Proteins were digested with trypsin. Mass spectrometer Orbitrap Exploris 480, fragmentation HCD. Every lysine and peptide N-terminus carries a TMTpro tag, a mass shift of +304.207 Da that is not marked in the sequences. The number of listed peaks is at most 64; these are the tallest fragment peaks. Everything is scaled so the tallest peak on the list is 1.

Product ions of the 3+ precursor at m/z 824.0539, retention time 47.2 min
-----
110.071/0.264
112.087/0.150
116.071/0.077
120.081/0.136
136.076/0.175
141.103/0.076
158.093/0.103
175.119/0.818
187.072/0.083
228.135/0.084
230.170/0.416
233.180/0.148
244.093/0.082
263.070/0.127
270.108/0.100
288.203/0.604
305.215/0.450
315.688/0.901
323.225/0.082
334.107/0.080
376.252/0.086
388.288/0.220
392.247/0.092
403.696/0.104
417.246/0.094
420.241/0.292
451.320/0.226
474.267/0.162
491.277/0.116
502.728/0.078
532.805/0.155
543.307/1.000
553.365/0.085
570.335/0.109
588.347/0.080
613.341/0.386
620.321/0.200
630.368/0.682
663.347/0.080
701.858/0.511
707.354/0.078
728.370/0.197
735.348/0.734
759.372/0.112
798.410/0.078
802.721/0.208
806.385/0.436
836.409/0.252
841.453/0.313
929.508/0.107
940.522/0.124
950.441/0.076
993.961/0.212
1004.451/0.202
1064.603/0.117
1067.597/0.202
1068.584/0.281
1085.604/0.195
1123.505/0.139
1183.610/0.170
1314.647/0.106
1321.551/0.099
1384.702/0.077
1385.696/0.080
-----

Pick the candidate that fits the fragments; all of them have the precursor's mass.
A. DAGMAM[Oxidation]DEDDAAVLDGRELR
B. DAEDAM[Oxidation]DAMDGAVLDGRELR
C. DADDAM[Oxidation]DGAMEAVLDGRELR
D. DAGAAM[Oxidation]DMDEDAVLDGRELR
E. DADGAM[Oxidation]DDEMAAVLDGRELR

B (DAEDAM[Oxidation]DAMDGAVLDGRELR).

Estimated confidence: very strong, 99%
Fragment assignments: imm(R-NH3) (112.087), y1-NH3 (158.093), y1 (175.119), int. DA (187.072), int. GAV (228.135), int. DGA (244.093), int. M[Oxidation]D (263.070), y2 (288.203), tag ion (305.215), y5²⁺ (315.688), int. DAM[Oxidation] (334.107), a1 (392.247), y3 (417.246), b1 (420.241), b2 (491.277), y10²⁺ (543.307), y5-NH3 (613.341), b3 (620.321), y5 (630.368), y13²⁺ (701.858), a4 (707.354), y6-NH3 (728.370), b4 (735.348), y14²⁺ (759.372), precursor-CH4SO³⁺ (802.721), b5 (806.385), y7-NH3 (841.453), y8-NH3 (940.522), b7-CH4SO (1004.451), y10-H2O (1067.597), y10-NH3 (1068.584), y10 (1085.604), y11-NH3 (1183.610), y12-NH3 (1314.647), b10-CH4SO (1321.551), y13-H2O (1384.702), y13-NH3 (1385.696)